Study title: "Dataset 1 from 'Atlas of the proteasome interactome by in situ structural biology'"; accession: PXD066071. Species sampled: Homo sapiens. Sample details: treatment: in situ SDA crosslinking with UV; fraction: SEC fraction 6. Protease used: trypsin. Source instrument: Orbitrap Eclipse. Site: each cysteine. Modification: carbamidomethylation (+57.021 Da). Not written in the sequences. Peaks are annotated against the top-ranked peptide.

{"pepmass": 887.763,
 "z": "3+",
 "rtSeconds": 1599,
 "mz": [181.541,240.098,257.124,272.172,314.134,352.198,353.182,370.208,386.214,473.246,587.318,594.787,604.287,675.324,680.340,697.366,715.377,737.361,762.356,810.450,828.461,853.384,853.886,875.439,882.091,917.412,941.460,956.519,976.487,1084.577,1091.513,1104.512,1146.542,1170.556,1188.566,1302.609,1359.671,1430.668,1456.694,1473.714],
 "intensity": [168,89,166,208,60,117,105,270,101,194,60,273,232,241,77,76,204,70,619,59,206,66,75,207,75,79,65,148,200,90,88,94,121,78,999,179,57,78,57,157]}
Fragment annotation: y2 272.17; y3 386.21; y4 473.25; y5 604.29; y6 675.32; y7 762.36; y8 875.44; y9 976.49; y10 1091.51; y11 1188.57; y11 2+ 594.79; y12 1302.61; y13 1430.67; y15 2+ 853.38; y16 2+ 917.41; y20 2+ 1146.54; b2 257.12; b3 370.21; b6 715.38; b7 828.46; b8 956.52; b9 1084.58; b11 1359.67; b12 1473.71; y11-H2O 1170.56; b2-NH3 240.10; b3-H2O 352.20; b3-NH3 353.18; b6-H2O 697.37; b7-H2O 810.45; b12-NH3 1456.69; parent-NH3 3+ 882.09; internal PDT 314.13; internal PTFLQ 587.32; y15 2+ iso1 853.89
Possible identities:
1) QQLPTFLQQM(ox)QNPDTLSAMSNPR, 99%
Mods: oxidation on M10
Calculated monoisotopic mass: 2660.2687 Da
Bond coverage: 18 of 22
Species: Homo sapiens
Measured neutral mass: 2660.267 Da